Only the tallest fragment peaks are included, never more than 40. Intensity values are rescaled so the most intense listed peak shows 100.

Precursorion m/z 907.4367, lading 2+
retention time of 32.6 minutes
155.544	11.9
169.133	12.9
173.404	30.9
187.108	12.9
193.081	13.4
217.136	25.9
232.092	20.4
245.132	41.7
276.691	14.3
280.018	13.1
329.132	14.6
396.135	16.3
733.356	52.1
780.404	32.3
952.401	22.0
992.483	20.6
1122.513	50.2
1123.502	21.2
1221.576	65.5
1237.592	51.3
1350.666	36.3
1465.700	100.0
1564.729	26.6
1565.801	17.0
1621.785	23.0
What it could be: {"LMVGLEHPDSGTIDVGSS": "highly likely"}
PTMs: none | Mass error: +1.4 ppm | Matched intensity: 56% | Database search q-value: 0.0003 | Source protein: Energy-dependent translational throttle protein EttA (ettA, A0A0D8FU70) | Residues whose order the peaks leave open: L1-M2, V3-H7, P8-D9, S10-T12, V15-G16
Fragment ions: y2 (193.081); a2 (217.136); y3-H2O (232.092); b2 (245.132); b14(2+) (733.356); b7 (780.404); b9 (992.483); b12 (1237.592); b13 (1350.666); b14 (1465.700); b16 (1621.785)

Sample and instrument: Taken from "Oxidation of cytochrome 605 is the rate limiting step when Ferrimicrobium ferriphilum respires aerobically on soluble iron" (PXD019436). Sample organism: Ferrimicrobium acidiphilum DSM 19497. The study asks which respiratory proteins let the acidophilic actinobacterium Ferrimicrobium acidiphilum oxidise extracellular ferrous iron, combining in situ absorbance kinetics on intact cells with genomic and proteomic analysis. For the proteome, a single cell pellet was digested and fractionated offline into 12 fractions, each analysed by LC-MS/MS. Conditions of this sample: strain: DSM 19497; material: cells. Digested with trypsin. Instrument and fragmentation method: Orbitrap Fusion, HCD.